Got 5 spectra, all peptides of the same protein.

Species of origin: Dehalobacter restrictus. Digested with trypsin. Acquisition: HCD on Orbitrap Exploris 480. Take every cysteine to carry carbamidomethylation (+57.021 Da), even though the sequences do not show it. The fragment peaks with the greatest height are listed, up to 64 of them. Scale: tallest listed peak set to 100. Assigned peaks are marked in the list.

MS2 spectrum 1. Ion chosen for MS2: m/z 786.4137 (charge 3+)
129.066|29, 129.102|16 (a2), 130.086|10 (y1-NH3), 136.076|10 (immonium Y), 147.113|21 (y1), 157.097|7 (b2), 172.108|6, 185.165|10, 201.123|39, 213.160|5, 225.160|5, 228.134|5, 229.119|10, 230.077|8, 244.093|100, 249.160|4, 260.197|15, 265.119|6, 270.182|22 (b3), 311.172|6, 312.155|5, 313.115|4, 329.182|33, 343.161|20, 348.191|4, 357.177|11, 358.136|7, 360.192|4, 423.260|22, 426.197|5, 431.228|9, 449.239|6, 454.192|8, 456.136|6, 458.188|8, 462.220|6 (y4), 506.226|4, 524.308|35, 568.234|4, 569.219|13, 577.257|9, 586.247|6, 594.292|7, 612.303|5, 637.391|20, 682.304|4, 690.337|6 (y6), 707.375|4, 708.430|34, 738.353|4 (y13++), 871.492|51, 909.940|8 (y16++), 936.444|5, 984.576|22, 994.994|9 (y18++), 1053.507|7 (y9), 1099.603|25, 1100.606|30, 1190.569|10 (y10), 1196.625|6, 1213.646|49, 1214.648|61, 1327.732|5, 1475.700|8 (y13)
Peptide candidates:
1. GVLVGLTEIGEVHSYIIDEGEK (0.99)

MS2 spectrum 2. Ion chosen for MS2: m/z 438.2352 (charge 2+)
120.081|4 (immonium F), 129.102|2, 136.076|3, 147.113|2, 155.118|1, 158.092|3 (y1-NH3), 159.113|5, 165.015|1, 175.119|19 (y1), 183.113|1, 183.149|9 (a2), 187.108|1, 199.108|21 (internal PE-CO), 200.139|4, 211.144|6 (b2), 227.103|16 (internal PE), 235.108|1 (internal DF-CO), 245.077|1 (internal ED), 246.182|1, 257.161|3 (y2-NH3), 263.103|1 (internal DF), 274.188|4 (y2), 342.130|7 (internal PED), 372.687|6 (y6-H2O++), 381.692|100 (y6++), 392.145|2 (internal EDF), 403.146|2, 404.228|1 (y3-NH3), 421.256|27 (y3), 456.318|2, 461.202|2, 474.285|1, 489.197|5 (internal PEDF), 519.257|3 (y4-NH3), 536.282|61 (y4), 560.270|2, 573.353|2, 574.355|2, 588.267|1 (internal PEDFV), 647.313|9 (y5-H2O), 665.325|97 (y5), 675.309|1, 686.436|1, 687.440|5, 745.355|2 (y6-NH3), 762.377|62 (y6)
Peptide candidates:
1. LPEDFVR (0.99)

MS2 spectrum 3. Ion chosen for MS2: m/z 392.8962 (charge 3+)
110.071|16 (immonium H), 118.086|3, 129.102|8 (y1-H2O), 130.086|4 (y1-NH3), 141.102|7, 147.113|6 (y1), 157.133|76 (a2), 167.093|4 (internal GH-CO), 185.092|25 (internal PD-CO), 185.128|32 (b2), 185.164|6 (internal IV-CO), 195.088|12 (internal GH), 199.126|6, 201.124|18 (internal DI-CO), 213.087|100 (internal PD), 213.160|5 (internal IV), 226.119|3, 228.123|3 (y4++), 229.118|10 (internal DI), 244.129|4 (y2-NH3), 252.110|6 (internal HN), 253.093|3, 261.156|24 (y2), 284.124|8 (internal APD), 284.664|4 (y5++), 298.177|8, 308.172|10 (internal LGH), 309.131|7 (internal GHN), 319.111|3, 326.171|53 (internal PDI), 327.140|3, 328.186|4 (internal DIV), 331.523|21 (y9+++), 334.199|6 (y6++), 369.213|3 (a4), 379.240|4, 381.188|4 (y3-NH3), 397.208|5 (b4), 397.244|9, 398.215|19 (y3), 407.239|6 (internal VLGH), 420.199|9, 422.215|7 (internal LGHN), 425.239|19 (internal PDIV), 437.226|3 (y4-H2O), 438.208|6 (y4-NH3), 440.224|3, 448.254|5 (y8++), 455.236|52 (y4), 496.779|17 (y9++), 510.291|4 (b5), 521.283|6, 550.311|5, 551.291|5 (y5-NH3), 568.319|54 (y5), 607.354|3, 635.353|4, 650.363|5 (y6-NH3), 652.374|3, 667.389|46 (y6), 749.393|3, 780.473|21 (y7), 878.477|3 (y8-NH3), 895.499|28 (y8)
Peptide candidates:
1. LAPDIVLGHNK (0.99)

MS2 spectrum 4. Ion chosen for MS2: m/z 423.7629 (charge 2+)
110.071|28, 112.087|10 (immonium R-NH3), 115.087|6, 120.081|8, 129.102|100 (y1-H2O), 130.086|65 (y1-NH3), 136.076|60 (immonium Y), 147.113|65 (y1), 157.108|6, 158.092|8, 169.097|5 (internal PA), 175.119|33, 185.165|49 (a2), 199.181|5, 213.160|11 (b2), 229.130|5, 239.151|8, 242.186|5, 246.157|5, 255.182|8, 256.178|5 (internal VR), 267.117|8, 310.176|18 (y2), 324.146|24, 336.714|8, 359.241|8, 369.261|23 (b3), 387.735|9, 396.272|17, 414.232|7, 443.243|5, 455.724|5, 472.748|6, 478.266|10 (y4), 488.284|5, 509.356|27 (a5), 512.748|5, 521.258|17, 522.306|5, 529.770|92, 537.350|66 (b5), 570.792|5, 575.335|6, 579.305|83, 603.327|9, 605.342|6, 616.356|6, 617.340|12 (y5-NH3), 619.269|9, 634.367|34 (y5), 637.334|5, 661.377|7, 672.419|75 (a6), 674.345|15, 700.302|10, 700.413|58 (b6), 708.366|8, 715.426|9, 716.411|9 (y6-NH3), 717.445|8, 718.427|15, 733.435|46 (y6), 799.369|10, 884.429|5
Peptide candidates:
1. IVRPAYK (0.99)

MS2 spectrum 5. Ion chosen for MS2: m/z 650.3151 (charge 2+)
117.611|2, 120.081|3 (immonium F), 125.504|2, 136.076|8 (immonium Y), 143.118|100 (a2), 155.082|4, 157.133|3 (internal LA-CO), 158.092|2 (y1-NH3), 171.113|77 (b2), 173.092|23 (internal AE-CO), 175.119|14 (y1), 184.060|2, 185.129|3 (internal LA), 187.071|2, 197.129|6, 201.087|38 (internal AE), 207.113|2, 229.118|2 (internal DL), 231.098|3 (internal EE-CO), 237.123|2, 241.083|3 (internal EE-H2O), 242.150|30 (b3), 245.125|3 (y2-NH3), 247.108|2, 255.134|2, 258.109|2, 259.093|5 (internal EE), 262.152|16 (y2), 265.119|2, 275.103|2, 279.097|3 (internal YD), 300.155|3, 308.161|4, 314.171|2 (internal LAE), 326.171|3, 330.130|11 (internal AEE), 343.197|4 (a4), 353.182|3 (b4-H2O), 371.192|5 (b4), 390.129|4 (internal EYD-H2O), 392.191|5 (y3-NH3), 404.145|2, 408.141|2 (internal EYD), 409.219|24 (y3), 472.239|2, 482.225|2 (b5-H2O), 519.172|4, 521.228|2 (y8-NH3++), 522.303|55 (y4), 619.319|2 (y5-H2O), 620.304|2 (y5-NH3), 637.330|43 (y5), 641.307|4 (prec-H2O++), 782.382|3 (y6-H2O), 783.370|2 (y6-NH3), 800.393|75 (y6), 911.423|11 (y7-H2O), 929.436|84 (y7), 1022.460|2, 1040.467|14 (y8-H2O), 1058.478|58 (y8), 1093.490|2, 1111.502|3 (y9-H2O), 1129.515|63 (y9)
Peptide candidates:
1. GLAEEYDLFSR (0.99)

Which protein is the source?
Citrate synthase (GQ588_13430, A0A857DME7).

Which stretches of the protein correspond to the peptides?
GVLVGLTEIGEVHSYIIDEGEK (51-72), LPEDFVR (132-138), GLAEEYDLFSR (361-371), LAPDIVLGHNK (375-385), IVRPAYK (438-444).

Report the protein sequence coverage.
58 of 459 residues, which is 13%.